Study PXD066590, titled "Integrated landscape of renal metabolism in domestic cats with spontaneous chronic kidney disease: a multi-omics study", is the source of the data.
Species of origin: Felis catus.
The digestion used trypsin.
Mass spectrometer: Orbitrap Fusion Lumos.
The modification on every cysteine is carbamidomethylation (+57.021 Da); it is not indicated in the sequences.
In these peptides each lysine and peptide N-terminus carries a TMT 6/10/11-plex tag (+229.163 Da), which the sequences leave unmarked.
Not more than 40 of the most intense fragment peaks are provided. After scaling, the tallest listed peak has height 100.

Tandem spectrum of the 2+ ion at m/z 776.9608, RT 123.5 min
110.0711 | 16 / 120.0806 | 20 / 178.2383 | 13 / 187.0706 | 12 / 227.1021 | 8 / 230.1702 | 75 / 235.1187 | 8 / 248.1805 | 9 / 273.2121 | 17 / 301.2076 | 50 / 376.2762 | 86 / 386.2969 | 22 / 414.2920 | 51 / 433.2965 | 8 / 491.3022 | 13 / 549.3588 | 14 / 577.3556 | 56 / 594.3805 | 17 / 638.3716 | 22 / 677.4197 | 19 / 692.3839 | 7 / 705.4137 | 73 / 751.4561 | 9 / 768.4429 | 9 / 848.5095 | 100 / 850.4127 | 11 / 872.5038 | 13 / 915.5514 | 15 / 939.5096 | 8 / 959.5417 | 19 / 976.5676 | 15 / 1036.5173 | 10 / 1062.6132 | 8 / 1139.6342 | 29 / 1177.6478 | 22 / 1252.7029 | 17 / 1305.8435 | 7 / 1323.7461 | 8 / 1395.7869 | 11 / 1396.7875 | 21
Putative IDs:
  ALYQPLFDK [0.99]
Molecular formula: C69[13C]8H119N13[15N]2O18
Bond coverage: 8 of 8
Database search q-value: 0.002
Protein match: Nucleosome assembly protein 1 like 4 (NAP1L4, A0ABI7W9H2)
Position in protein: 97-105
Species: Felis catus
Cleavage: one end was not made by the enzyme
Order not fixed by the main ion series: none
Peak labels: 120.08 imm(F) | 230.17 whole tag | 273.21 a1 | 301.21 b1 | 376.28 y1 | 386.30 a2 | 414.29 b2 | 491.30 y2 | 549.36 a3 | 577.36 b3 | 638.37 y3 | 677.42 a4 | 705.41 b4 | 751.46 y4 | 768.44 parent-NH3++ | 848.51 y5 | 915.55 b6 | 959.54 y6-NH3 | 976.57 y6 | 1062.61 b7 | 1139.63 y7 | 1177.65 b8